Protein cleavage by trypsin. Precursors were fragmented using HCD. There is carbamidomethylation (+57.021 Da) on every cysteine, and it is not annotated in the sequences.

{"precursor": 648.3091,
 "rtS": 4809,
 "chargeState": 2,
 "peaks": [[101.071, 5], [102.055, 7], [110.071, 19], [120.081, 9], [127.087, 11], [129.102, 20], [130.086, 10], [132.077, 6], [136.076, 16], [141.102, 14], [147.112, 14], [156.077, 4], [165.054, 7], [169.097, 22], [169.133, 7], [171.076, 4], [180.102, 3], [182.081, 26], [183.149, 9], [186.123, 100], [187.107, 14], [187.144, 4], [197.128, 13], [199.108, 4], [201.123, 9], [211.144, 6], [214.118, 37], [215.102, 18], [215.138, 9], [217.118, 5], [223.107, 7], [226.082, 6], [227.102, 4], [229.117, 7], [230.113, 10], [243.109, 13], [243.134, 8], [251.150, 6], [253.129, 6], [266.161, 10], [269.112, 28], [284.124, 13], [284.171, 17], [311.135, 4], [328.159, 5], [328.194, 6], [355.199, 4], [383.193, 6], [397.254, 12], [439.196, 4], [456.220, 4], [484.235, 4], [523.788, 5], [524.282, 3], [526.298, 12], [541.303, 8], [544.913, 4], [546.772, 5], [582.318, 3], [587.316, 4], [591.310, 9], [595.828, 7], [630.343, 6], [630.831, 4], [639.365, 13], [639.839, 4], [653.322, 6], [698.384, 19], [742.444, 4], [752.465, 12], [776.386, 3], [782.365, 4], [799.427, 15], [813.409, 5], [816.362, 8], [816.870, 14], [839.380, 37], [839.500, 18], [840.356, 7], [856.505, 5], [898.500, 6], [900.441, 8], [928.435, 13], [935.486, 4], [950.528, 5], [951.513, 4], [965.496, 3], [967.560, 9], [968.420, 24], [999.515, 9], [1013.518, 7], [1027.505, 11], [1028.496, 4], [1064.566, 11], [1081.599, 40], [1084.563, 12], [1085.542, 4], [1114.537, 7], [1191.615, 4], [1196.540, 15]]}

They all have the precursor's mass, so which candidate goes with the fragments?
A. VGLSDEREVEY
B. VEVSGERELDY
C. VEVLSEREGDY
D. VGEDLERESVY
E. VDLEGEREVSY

It's E: VDLEGEREVSY. Matched ions (b and y): 3 for A, 6 for B, 6 for C, 6 for D and 11 for E.

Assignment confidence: 99%
Matched peaks: 182.081 -> y(1)+, 269.112 -> y(2)+, 653.322 -> y(5)+, 782.365 -> y(6)+, 839.380 -> y(7)+, 968.420 -> y(8)+, 1196.540 -> y(10)+, 215.102 -> b(2)+, 928.435 -> b(8)+, 1027.505 -> b(9)+, 1114.537 -> b(10)+, 187.107 -> a(2)+, 900.441 -> a(8)+, 999.515 -> a(9)+, 102.055 -> E immonium, 136.076 -> Y immonium